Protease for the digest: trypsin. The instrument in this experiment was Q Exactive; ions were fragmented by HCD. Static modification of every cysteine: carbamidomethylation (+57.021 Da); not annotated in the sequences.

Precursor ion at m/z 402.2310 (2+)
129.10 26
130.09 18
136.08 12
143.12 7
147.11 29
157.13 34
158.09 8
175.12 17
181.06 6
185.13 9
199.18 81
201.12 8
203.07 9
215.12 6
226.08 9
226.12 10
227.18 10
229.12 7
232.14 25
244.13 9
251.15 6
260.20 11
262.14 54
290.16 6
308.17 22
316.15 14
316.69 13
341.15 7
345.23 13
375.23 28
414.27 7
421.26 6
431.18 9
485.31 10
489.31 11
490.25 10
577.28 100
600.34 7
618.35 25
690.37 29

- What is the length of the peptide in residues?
  The peptide has 7 residues.

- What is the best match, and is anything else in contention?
  LISDIN[Deamidated]K
Conf.: 99%

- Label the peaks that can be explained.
  129.10 is y1-18 | 130.09 is y1-17 | 147.11 is y1 | 199.18 is a2 | 201.12 is internal IS | 203.07 is internal SD | 227.18 is b2 | 229.12 is internal DI | 244.13 is y2-18 | 262.14 is y2 | 316.15 is internal ISD | 375.23 is y3 | 431.18 is internal SDIN[Deamidated] | 490.25 is y4 | 577.28 is y5 | 690.37 is y6

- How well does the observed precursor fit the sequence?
  Referenced to the computed m/z of 402.2291, the error is +4.7 ppm.

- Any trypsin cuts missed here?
  None present.

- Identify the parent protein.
  Spectrin beta chain, non-erythrocytic 1 (SPTBN1, Q01082), residues 388 to 394 (other genes whose proteins hold it: 1).